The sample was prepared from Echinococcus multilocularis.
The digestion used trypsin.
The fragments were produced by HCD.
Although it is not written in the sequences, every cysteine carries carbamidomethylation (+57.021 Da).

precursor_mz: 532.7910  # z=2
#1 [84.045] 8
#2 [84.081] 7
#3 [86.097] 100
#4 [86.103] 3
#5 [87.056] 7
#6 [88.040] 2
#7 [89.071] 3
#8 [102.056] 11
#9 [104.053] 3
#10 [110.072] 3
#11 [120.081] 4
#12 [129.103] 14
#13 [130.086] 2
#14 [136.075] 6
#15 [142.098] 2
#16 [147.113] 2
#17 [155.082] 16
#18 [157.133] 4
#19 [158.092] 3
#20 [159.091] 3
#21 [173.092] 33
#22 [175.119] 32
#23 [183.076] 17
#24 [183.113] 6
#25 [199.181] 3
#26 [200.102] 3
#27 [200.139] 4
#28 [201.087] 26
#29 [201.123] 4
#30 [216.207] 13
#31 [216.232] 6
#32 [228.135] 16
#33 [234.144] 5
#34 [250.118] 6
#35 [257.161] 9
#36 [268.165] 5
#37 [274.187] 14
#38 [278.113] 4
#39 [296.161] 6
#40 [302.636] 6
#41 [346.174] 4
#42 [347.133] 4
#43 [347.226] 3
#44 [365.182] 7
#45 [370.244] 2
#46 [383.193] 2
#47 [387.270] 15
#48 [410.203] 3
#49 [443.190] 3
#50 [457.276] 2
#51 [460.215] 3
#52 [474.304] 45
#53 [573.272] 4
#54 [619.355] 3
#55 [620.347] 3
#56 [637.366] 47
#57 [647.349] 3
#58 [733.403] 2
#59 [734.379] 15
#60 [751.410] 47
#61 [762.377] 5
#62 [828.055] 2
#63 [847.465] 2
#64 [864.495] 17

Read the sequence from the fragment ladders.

The precursor ion (m/z 532.7910, charge 2+) has a neutral mass of 1063.567 Da.

y series, C-terminal end first, starting from the mass of water plus a proton (19.018):
y1 175.119: +156.101 = R
y2 274.187: +99.068 = V
y3 387.270: +113.083 = L/I
y4 474.304: +87.034 = S
y5 637.366: +163.062 = Y
y6 751.410: +114.044 = N
y7 864.495: +113.085 = L/I
From the last y ion to the whole peptide (MH+): 200.08 = possibly A + E

From these steps alone: (200.08 Da)LNYSLVR. Any L could be I.

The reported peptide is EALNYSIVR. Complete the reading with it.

- EA: calculated 200.080, observed 200.08
Total: 1063.566 Da calculated, 1063.567 Da from the precursor.

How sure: 0.99
Matched peaks: 86.097 = immonium L/I; 751.410 = y6; 637.366 = y5; 474.304 = y4; 173.092 = a2; 175.119 = y1; 201.087 = b2; 864.495 = y7; 183.076 = b2-H2O; 228.135 = internal-LN; 734.379 = y6-NH3; 387.270 = y3; 274.187 = y2; 102.056 = a1; 257.161 = y2-NH3; 84.045 = immonium E-H2O; 87.056 = immonium N; 136.075 = immonium Y; 296.161 = b3-H2O; 250.118 = internal-NY-CO; 183.113 = internal-SI-H2O; 573.272 = b5-H2O; 201.123 = internal-SI; 278.113 = internal-NY; 200.139 = internal-LN-CO; 158.092 = y1-NH3; 410.203 = b4-H2O; 619.355 = y5-H2O; 847.465 = y7-NH3; 733.403 = y6-H2O; 457.276 = y4-NH3; 370.244 = y3-NH3